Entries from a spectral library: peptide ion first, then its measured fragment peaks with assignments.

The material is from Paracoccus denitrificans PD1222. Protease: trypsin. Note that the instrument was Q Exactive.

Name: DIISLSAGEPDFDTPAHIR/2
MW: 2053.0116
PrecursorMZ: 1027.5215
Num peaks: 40
175.119 26 y1
201.124 48 a2
229.118 55 b2
256.165 6
288.203 15 y2
296.198 6
342.203 23 b3
369.179 5
411.225 57 b4-H2O
425.264 5 y3
429.237 31 b4
472.326 5
498.255 10
523.326 13
524.310 15 b5-H2O
527.250 4 y9-H2O^2
551.283 11
584.794 6 y10^2
593.355 29 y5
629.350 6 b6
694.402 43 y6
713.466 11
809.425 5 y7
828.494 4
857.419 5
956.501 27 y8
1071.535 6 y9
1126.588 6
1159.610 5
1168.577 100 y10
1170.596 20
1297.619 11 y11
1354.646 49 y12
1400.632 38
1402.659 5
1425.674 26 y13
1512.707 52 y14
1625.786 6 y15
1712.833 14 y16
1714.819 4
Assignment confidence: fairly high

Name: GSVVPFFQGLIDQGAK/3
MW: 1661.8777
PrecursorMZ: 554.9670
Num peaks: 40
117.066 5 a2
120.081 64 immonium F
129.102 8 y1-H2O
143.118 5
145.061 9 b2
147.113 10 y1
165.102 6
171.149 11
197.129 5 int. VP
198.123 9
216.135 5 a3
217.134 70 int. PF-CO
226.119 100 b3-H2O
244.129 62 b3
245.129 65 int. PF
267.149 7
275.171 15 y3
276.135 10 int. FQ
301.115 6 int. DQG
315.203 13 a4
343.198 12 b4
385.224 7
386.203 16 y4-NH3
392.197 18 int. PFF
403.230 31 y4
409.224 7
518.257 42 y5
520.256 14 int. PFFQ
577.279 7 int. PFFQG
631.341 44 y6
660.851 12 y12^2
662.367 5
690.362 5 int. PFFQGL
744.426 12 y7
801.447 61 y8
912.479 19 y9-NH3
929.505 11 y9
1041.536 5
1076.574 26 y10
1223.640 9 y11
Assignment confidence: high

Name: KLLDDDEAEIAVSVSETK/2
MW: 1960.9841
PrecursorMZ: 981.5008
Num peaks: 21
175.119 18
197.164 27
248.162 32 y2
419.731 19
464.236 100 y4
470.299 33 b4
604.804 22
650.333 82 y6
820.442 33 y8
860.465 29
933.526 23 y9
1029.470 25 b9
1062.557 28 y10
1133.603 33 y11
1142.552 26 b10
1166.601 36
1279.688 32
1312.670 34 b12
1313.655 26
1377.670 28 y13
1607.751 37 y15
Assignment confidence: high

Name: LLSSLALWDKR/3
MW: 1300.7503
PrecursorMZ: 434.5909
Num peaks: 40
102.056 4
110.072 4
129.066 4
129.103 4
147.076 13 int. SS-CO
157.060 2 int. SS-H2O
157.134 11 int. LA-CO
159.092 7 immonium W
173.129 19 int. LS-CO
175.071 15 int. SS
175.119 31 y1
183.113 4 int. LS-H2O
185.129 12 int. LA
199.181 100 a2
201.123 15 int. LS
227.175 22 b2
242.151 4
252.134 5
270.145 43 int. LSS-H2O
272.160 8 int. SLA
288.156 27 int. LSS
302.664 6 y4^2
303.214 91 y2
341.182 8
359.196 21 int. SSLA
394.724 12 y6^2
418.242 18 y3
451.266 11 y7^2
454.267 5
472.274 3
494.782 10 y8^2
538.297 17 y9^2
594.840 6 y10^2
604.321 46 y4
655.249 6
717.405 45 y5
788.442 55 y6
901.529 14 y7
988.551 8 y8
1075.596 6 y9
Assignment confidence: high